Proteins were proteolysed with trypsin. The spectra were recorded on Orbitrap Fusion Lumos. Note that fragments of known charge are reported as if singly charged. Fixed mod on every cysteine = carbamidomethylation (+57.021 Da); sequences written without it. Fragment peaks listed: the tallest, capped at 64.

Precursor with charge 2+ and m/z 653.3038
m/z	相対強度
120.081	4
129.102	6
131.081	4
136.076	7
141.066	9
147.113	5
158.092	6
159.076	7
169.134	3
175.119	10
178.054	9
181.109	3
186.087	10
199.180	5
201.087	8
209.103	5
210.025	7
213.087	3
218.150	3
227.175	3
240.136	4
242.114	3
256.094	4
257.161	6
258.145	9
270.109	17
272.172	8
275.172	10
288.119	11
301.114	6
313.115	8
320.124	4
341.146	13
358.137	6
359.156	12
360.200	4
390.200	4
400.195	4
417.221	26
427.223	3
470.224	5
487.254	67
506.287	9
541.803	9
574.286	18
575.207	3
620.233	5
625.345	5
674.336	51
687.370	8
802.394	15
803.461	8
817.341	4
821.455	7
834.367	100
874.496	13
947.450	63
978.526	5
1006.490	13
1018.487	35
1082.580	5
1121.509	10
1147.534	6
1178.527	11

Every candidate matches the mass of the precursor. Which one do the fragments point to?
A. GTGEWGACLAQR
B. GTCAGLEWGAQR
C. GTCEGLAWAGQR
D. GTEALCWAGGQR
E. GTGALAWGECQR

Choice D, GTEALCWAGGQR.

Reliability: 0.99
Ion assignments: y1 (175.119) | y3 (360.200) | y4 (417.221) | y6 (674.336) | y7 (834.367) | y8 (947.450) | y9 (1018.487) | y10 (1147.534) | b2 (159.076) | b3 (288.119) | b4 (359.156) | y1-NH3 (158.092) | y4-NH3 (400.195) | y7-NH3 (817.341) | b2-H2O (141.066) | b3-H2O (270.109) | b4-H2O (341.146) | a2 (131.081) | int(GQ) (186.087) | int(EA) (201.087)